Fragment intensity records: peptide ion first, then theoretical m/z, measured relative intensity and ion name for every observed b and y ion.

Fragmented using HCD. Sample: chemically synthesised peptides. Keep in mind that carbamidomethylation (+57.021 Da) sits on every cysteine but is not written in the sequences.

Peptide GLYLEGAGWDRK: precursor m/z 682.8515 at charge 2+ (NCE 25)
147.113	3	y1
171.113	7	b2
303.214	30	y2
334.176	74	b3
418.241	5	y3
447.260	15	b4
516.267	43	y9²⁺
576.303	13	b5
597.799	81	y10²⁺
604.320	5	y4
661.342	38	y5
704.361	7	b7
732.379	23	y6
789.400	100	y7
918.443	90	y8
1031.527	43	y9
1062.489	6	b10
1194.590	7	y10

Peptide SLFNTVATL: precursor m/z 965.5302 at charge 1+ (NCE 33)
201.123	100	b2
233.150	14	y2
304.187	7	y3
348.192	48	b3
462.235	43	b4
563.282	74	b5
662.351	11	b6
733.388	6	b7

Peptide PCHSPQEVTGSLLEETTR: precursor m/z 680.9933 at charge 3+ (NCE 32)
175.119	20	y1
258.091	3	b2
276.167	6	y2
354.150	41	b6²⁺
377.214	14	y3
395.150	8	b3
418.671	100	b7²⁺
431.237	2	y7²⁺
468.206	29	b8²⁺
482.182	27	b4
506.257	34	y4
518.729	13	b9²⁺
547.240	10	b10²⁺
579.234	5	b5
590.756	6	b11²⁺
635.299	72	y5
647.298	3	b12²⁺
707.293	14	b6
748.384	84	y6
780.399	3	y14²⁺
836.336	34	b7
861.468	26	y7
935.404	16	b8
948.500	24	y8
1005.521	62	y9
1106.569	63	y10
1205.637	8	y11

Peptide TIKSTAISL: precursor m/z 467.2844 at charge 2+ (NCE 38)
132.102	83	y1
215.139	8	b2
219.134	100	y2
332.218	1	y3
343.234	3	b3
360.219	4	y7²⁺
401.737	1	b8²⁺
430.266	7	b4
531.314	3	b5
602.351	26	b6
715.435	5	b7
719.430	5	y7
802.467	1	b8

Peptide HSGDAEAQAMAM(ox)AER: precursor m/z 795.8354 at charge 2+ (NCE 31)
175.119	7	y1
225.098	14	b2
282.120	1	b3
397.147	5	b4
468.184	2	b5
593.271	2	y5
597.226	3	b6
668.263	3	b7
724.312	2	y6
795.349	100	y7
796.322	83	b8
923.407	2	y8
994.444	4	y9
1069.437	1	b11
1123.487	1	y10
1194.524	2	y11
1366.573	5	y13
1453.605	4	y14

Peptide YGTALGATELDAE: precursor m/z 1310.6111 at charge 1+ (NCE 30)
148.060	16	y1
219.098	32	y2
221.092	15	b2
322.140	87	b3
334.124	22	y3
393.177	100	b4
447.209	63	y4
506.261	88	b5
563.282	54	b6
576.251	20	y5
634.320	96	b7
677.299	25	y6
735.367	50	b8
805.357	29	y8
864.410	94	b9
918.441	36	y9
977.494	26	b10
1092.521	58	b11

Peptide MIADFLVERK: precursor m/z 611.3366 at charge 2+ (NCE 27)
147.113	15	y1
245.132	51	b2
303.214	12	y2
316.169	11	b3
396.242	4	y6²⁺
431.196	14	b4
432.257	8	y3
453.756	5	y7²⁺
489.274	43	y8²⁺
531.325	21	y4
545.816	19	y9²⁺
578.264	3	b5
644.409	26	y5
691.348	4	b6
791.477	31	y6
906.504	29	y7
919.459	3	b8
977.541	100	y8
1075.560	6	b9
1090.625	6	y9

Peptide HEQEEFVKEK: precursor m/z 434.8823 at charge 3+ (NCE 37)
147.113	96	y1
267.109	100	b2
276.155	75	y2
395.167	70	b3
404.250	54	y3
503.319	30	y4
524.210	71	b4
653.253	34	b5

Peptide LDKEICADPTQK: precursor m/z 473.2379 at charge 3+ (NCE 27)
147.113	5	y1
229.118	9	b2
237.140	15	y4²⁺
243.632	1	b4²⁺
275.171	6	y2
294.653	3	y5²⁺
300.174	1	b5²⁺
357.213	1	b3
376.219	7	y3
380.189	8	b6²⁺
410.187	5	y7²⁺
415.707	2	b7²⁺
466.729	1	y8²⁺
473.272	100	y4
486.256	16	b4
531.250	2	y9²⁺
588.299	19	y5
595.298	19	y10²⁺
599.340	15	b5
636.300	1	b11²⁺
652.811	62	y11²⁺
659.336	25	y6
759.371	6	b6
819.367	13	y7
830.408	3	b7
932.451	6	y8
945.435	5	b8
1061.493	8	y9

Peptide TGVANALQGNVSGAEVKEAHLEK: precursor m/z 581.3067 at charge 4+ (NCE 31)
147.113	13	y1
159.076	10	b2
258.145	17	b3
276.155	7	y2
299.171	7	y5²⁺
329.182	7	b4
389.239	8	y3
433.230	2	y12³⁺
443.225	12	b5
477.274	3	y8²⁺
514.262	56	b6
523.274	2	y15³⁺
526.298	6	y4
597.336	7	y5
603.655	3	y17³⁺
605.825	26	y11²⁺
627.346	14	b7
649.341	100	y12²⁺
698.875	28	y13²⁺
726.378	10	y6
755.405	5	b8
755.897	18	y14²⁺
784.407	75	y15²⁺
848.437	38	y16²⁺
854.473	10	y7
863.442	3	b18²⁺
904.979	4	y17²⁺
926.469	7	b10
953.541	7	y8
1082.572	5	y21²⁺
1082.584	5	y9
1153.621	3	y10
1210.643	5	y11
1297.675	7	y12